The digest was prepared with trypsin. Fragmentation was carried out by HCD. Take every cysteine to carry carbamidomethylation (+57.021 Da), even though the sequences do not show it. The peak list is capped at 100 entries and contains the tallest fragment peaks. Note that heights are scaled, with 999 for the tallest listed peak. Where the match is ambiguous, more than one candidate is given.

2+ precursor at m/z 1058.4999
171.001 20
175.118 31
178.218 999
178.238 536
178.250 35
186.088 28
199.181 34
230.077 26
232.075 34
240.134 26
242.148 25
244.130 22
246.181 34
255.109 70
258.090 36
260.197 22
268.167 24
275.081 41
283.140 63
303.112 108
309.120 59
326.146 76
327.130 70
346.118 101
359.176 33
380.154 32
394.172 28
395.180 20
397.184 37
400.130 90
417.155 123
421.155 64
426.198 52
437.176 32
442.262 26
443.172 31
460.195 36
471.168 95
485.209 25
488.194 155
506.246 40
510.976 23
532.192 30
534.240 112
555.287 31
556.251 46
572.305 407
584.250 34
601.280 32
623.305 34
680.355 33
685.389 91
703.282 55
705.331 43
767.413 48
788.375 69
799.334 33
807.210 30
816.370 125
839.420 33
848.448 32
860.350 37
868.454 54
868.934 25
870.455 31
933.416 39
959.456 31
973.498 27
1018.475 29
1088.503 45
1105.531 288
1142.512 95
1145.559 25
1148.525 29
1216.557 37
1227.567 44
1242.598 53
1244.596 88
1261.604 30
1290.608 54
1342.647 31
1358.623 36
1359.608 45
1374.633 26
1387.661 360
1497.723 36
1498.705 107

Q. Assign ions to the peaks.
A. y2+ 246.18, y5+ 572.31, y6+ 685.39, y7+ 848.45, y9+ 1105.53, y11+ 1290.61, y12+ 1387.66, b2+ 186.09, b3+ 346.12, b4+ 417.16, b5+ 488.19, b6+ 601.28, y5-NH3+ 555.29, y9-NH3+ 1088.50, y10-NH3+ 1216.56, y13-H2O+ 1497.72, y13-NH3+ 1498.71, b4-NH3+ 400.13, b5-NH3+ 471.17, b6-NH3+ 584.25, a5+ 460.20, internal QPG 283.14, internal CAA 303.11, internal PND 327.13, internal PCY 421.16, internal PNDV 426.20, internal GQPC 443.17, internal PCYL 534.24, internal PGQPCY 703.28

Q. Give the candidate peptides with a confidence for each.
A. ANCAAIQPGQPCYLPNDVK (confidence 99%)

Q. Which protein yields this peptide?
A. Glucan endo-1,3-beta-glucosidase 4 (At3g13560, Q94CD8), residues 387 to 405 (not unique: other genes encoding it, 2).

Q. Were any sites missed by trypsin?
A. No missed cleavages.